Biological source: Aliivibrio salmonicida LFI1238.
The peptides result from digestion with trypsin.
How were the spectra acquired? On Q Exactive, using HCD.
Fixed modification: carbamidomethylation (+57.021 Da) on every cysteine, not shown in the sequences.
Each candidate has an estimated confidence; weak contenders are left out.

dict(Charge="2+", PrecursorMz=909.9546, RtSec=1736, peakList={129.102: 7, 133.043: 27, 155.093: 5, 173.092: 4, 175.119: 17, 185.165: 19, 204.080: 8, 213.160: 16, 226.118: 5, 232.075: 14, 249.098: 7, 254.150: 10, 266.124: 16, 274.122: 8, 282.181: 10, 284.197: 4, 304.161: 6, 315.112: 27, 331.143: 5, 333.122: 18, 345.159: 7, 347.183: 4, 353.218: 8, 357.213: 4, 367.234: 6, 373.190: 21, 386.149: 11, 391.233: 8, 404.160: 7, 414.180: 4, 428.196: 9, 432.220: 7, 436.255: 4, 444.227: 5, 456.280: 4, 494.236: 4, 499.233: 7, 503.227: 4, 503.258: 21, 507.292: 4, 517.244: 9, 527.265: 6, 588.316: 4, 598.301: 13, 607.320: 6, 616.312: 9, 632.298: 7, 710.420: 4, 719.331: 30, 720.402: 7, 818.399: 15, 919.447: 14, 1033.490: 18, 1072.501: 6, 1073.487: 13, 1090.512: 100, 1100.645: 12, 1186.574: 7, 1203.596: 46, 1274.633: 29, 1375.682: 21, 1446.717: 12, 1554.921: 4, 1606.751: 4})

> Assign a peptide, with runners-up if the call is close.
1) VLCATALGNTVSEAQER, probability 99%

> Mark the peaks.
C(cam) immonium 133.04 | int. AT 173.09 | y1 175.12 | a2 185.17 | int. CA-28 204.08 | b2 213.16 | int. CA 232.08 | int. LC 274.12 | y2 304.16 | int. CAT-18 315.11 | int. CAT 333.12 | int. LCA 345.16 | int. ATAL 357.21 | b3 373.19 | int. CATA 404.16 | y3 432.22 | b4 444.23 | y4 503.26 | y9^2+ 517.24 | b5-18 527.27 | a6 588.32 | b6-18 598.30 | b6 616.31 | y5 632.30 | y6 719.33 | y7 818.40 | y8 919.45 | y9 1033.49 | y10-18 1072.50 | y10-17 1073.49 | y10 1090.51 | y11-17 1186.57 | y11 1203.60 | y12 1274.63 | y13 1375.68 | y14 1446.72 | y15 1606.75

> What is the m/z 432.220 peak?
m/z 432.220 is labelled y3, which refers to the last 3 residues (QER), charge 1+.

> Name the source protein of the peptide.
Phosphoribosylamine--glycine ligase (purD, B6ENA9), residues 383 to 399.